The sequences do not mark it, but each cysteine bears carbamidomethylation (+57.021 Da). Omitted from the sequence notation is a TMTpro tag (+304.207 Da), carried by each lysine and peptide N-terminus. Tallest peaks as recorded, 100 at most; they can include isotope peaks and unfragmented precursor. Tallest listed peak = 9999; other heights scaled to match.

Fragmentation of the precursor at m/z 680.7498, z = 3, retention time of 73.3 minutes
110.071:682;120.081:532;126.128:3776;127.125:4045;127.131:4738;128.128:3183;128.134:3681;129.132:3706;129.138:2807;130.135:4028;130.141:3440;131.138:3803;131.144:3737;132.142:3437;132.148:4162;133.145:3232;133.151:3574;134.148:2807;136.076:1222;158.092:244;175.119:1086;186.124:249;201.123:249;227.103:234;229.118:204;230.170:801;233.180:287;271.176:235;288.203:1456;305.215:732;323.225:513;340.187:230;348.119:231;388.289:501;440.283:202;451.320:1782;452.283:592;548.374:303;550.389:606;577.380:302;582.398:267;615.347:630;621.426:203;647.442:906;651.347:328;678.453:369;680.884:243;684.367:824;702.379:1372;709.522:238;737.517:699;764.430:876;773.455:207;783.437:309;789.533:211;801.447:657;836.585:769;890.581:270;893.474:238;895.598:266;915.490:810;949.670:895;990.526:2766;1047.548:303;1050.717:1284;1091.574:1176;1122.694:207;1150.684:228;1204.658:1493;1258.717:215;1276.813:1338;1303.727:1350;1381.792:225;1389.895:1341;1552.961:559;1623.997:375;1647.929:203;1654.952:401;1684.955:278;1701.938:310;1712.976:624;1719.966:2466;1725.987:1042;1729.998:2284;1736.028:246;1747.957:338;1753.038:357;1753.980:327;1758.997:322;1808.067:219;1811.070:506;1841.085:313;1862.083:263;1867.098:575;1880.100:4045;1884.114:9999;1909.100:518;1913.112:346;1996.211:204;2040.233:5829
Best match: KVLTPELYAELR (high, 99%)
Monoisotopic mass: 2039.2276 Da | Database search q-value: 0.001 | Observed mass: 2039.228 Da | Order taken from the database: none
Peak assignments: 126.128 [reporter], 127.125 [reporter], 127.131 [reporter], 128.128 [reporter], 128.134 [reporter], 129.132 [reporter], 129.138 [reporter], 130.135 [reporter], 130.141 [reporter], 131.138 [reporter], 131.144 [reporter], 132.142 [reporter], 132.148 [reporter], 133.145 [reporter], 133.151 [reporter], 134.148 [reporter], 136.076 [immonium Y], 158.092 [y1-NH3], 175.119 [y1], 271.176 [y2-NH3], 288.203 [y2], 305.215 [tag ion], 340.187 [int PEL], 651.347 [y5], 709.522 [a1], 737.517 [b1], 764.430 [y6], 836.585 [b2], 893.474 [y7], 949.670 [b3], 990.526 [y8], 1050.717 [b4], 1091.574 [y9], 1204.658 [y10], 1276.813 [b6], 1303.727 [y11], 1389.895 [b7], 1552.961 [b8], 1623.997 [b9], 1736.028 [b10-NH3], 1753.038 [b10], 2040.233 [precursor]

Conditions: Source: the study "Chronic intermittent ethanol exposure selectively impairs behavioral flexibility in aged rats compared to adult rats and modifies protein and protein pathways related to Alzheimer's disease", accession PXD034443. The sample was sourced from Rattus norvegicus. Recorded for this sample: material: hippocampus; time: young adult (8 weeks old at start); tmt mix: ethanol gavage and water gavage rats; fraction: 12. enzyme=trypsin. MS instrument: Q Exactive HF.